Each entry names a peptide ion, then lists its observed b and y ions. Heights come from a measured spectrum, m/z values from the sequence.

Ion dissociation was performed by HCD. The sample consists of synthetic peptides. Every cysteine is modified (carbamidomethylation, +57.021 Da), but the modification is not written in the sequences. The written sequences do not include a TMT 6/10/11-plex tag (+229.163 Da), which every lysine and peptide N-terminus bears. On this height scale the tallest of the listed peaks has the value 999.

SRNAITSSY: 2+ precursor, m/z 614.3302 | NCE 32
182.081	460	y1
269.113	589	y2
329.695	200	b4++
356.145	110	y3
386.237	210	b5++
436.761	440	b6++
457.193	90	y4
473.303	60	b2
480.277	679	b7++
523.793	999	b8++
587.346	50	b3
658.383	110	b4
771.467	350	b5
872.515	240	b6
911.458	40	y8
959.547	220	b7
1046.579	150	b8

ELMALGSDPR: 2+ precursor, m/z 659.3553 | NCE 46
175.119	719	y1
272.172	999	y2
359.213	410	b1
472.297	280	b2
603.337	210	b3
674.374	110	b4
787.459	10	b5

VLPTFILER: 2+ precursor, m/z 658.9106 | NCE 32
175.119	400	y1
304.162	30	y2
329.239	519	b1
417.246	30	y3
438.253	20	y7++
442.323	559	b2
494.795	10	y8++
530.330	20	y4
539.375	10	b3
640.423	130	b4
677.398	40	y5
778.446	30	y6
787.492	470	b5
875.499	999	y7
900.576	370	b6
988.583	749	y8
1013.660	160	b7
1142.702	320	b8

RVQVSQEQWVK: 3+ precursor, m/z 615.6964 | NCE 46
193.639	50	b1++
243.174	60	b2++
307.203	120	b3++
331.215	80	y3++
356.737	30	b4++
376.276	999	y1
400.253	160	b5++
464.282	120	b6++
475.344	529	y2
485.340	210	b2
528.804	170	b7++
592.833	40	b8++
613.398	90	b3
661.423	200	y3
712.467	30	b4
799.499	120	b5
927.557	40	b6
1056.600	120	b7
1184.658	50	b8

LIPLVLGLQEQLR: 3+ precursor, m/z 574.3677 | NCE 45
175.119	180	y1
288.203	40	y2
343.254	529	b1
416.262	90	y3
456.338	999	b2
545.304	110	y4
553.391	110	b3
666.475	480	b4
673.363	130	y5
765.544	140	b5
786.447	60	y6
843.468	250	y7
935.649	20	b7
956.552	90	y8

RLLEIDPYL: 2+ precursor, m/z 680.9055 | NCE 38
132.102	10	y1
295.165	60	y2
371.245	180	b4++
386.271	20	b1
392.218	60	y3
427.787	40	b5++
485.300	999	b6++
533.827	160	b7++
612.439	10	b3
615.358	20	b8++
741.482	90	b4
854.566	20	b5
969.593	210	b6

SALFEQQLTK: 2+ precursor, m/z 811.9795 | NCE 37
317.202	571	b1
376.276	729	y1
388.239	999	b2
477.323	650	y2
501.323	951	b3
590.407	412	y3
648.392	491	b4
718.466	270	y4
777.434	523	b5
846.525	222	y5
905.493	317	b6
975.567	190	y6
1033.552	301	b7
1122.636	206	y7
1146.636	127	b8
1235.720	79	y8
1247.683	63	b9
1306.757	63	y9

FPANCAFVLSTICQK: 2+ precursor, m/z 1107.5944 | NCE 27
376.276	280	y1
377.239	999	b1
504.334	140	y2
545.328	120	b3
664.365	320	y3
777.449	120	y4
819.402	140	b5
878.497	120	y5
890.439	140	b6
919.479	669	y14++
965.529	410	y6
1037.508	140	b7
1078.613	290	y7
1136.576	190	b8
1177.681	110	y8
1249.660	90	b9
1324.750	120	y9
1395.787	70	y10
1837.950	130	y14
1838.913	140	b14

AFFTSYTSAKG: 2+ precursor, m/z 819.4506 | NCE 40
301.207	999	b1
433.297	290	y2
448.276	669	b2
504.334	230	y3
591.366	300	y4
595.344	350	b3
692.414	250	y5
696.392	260	b4
783.424	220	b5
855.477	150	y6
942.509	90	y7
946.487	100	b6
1047.535	130	b7

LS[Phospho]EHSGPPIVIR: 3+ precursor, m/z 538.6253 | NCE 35
175.119	430	y1
288.203	70	y2
299.208	150	y5++
343.254	110	b1
347.734	709	y6++
387.271	100	y3
388.681	100	b4++
432.197	60	b5++
488.290	70	y9++
509.234	70	b7++
510.253	20	b2
557.760	30	b8++
597.408	999	y5
614.302	60	b9++
639.295	30	b3
694.461	649	y6
751.482	819	y7
838.515	789	y8

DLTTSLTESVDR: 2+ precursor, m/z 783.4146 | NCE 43
175.119	999	y1
290.146	60	y2
345.197	789	b1
389.214	40	y3
458.281	200	b2
476.246	270	y4
559.329	210	b3
605.289	50	y5
660.377	170	b4
706.337	70	y6
747.409	300	b5
819.421	40	y7
860.493	100	b6
906.453	60	y8
961.540	50	b7
1007.500	60	y9
1090.583	30	b8
1108.548	50	y10
1177.615	60	b9
1221.632	150	y11

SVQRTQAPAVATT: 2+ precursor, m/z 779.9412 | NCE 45
120.066	210	y1
221.113	210	y2
317.202	430	b1
416.271	440	b2
465.272	440	b6++
500.790	430	b7++
544.329	470	b3
549.317	849	b8++
559.309	40	y6
584.835	999	b9++
634.370	220	b10++
669.888	50	b11++
700.430	70	b4
801.478	180	b5
929.537	120	b6
1000.574	160	b7
1168.664	130	b9
1267.732	50	b10